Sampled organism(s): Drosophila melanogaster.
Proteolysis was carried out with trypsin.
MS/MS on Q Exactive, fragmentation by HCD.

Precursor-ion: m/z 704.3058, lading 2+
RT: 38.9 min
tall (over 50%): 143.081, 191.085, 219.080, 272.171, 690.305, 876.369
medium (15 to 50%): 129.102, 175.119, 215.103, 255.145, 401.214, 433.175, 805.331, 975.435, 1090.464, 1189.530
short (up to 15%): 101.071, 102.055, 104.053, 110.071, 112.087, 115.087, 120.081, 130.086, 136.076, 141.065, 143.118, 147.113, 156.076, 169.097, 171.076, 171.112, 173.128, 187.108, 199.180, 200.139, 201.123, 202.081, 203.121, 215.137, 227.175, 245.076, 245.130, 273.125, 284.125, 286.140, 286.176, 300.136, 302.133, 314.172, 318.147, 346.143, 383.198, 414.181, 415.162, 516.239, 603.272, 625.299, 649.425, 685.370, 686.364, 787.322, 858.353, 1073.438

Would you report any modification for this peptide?
Negative.

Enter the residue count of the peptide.
Its length is 13 residues.

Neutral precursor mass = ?
The value is 1406.597 Da, the product of (m/z − 1.00728) and 2.

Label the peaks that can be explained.
y1 +R 175.12 | y2 +P 272.17 | y3 +E 401.21 | y4 +D 516.24 | y6 +SS 690.31 | y8 +AD 876.37 | y9 +V 975.44 | y10 +D 1090.46 | y11 +V 1189.53 | b2 +SM 219.08 | b3 +V 318.15 | b4 +D 433.18 | b8 805.33 | y2-NH3 255.15 | y8-H2O 858.35 | y10-NH3 1073.44 | b3-H2O 300.14 | b4-H2O 415.16 | b8-H2O 787.32 | a2 191.09 | int. VA-CO 143.12 | int. VA 171.11 | int. VD-CO 187.11 | int. VD 215.10 | int. DE 245.08 | int. DVA 286.14 | int. VDV 314.17 | int. MVD 346.14 | E immonium 102.06 | M immonium 104.05 | R-NH3 immonium 112.09

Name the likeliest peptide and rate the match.
SMVDVADSSDEPR (secure, 99%)

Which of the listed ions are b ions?
b2, b3, b4 and b8.

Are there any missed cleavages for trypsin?
There are none.

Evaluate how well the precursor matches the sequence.
Computed m/z 704.3065, giving -0.9 ppm error.

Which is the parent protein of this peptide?
Apoptosis and caspase activation inhibitor, isoform A (Aven, Q9VYK8), residues 43 to 55.